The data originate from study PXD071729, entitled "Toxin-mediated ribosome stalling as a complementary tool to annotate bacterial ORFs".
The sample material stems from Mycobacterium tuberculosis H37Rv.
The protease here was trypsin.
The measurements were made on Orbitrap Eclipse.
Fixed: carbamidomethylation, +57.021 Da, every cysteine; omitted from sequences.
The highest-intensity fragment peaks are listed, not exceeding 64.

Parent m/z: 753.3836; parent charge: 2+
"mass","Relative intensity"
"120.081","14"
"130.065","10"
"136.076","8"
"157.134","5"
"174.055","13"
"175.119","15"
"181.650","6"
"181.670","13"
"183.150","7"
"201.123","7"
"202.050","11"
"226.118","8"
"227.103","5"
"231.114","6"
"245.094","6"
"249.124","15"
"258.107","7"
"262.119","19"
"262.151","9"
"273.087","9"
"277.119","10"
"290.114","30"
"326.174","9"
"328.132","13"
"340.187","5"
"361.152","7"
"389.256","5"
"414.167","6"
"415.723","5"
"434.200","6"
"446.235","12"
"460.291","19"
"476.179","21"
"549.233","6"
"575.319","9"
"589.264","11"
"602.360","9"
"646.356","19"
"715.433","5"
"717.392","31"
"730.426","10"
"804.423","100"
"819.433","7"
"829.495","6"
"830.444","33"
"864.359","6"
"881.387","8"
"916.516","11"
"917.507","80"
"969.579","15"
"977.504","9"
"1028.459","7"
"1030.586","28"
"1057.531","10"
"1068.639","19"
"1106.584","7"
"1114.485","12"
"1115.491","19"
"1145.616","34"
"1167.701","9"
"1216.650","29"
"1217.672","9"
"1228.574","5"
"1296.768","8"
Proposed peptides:
* W[Dioxidation]AADLLSAADALTR (prob. 90%)
Modifications: dioxidation on W1
Theoretical neutral mass: 1504.7522 Da
Error: +0.3 ppm
Bond coverage: 11 of 13
Species: Mycobacterium tuberculosis
Precursor neutral mass: 1504.753 Da
Order taken from the database: W1-A2, L12-T13
Matched peaks: y1 175.119; internal LS 201.123; internal AAD 258.107; a2 262.119; b2 290.114; b3 361.152; y3 389.256; y4 460.291; b4 476.179; y5 575.319; b5 589.264; y6 646.356; y7 717.392; y8 804.423; y9 917.507; b10-H2O 1028.459; y10 1030.586; y11 1145.616; y12 1216.650